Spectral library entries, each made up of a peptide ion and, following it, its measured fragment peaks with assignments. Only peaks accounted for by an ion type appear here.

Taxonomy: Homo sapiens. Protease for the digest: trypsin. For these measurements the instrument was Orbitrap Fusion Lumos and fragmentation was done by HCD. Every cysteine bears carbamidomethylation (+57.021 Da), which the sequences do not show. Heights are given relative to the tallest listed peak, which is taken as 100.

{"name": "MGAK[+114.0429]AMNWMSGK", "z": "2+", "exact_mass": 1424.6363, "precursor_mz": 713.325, "Mz": [129.102,189.070,291.166,502.242,608.282,853.369,924.411,1004.441], "abundance": [25,22,46,27,32,42,100,23], "ann": ["y1-18","b2","y3","b4","y5","y7","y8","b8"]}
Conf.: 0.99

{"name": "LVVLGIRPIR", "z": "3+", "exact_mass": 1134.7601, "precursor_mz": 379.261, "Mz": [175.118,185.164,213.160,356.233,385.252,412.780,462.312,462.814,511.845,512.345,694.436,807.520], "abundance": [17,71,17,25,17,16,97,100,29,33,33,25], "ann": ["y1","a2","b2","y6^2","y3","y7^2","y8^2","y8^2+i","y9^2","y9^2+i","y6-17","y7-17"]}
Conf.: 0.99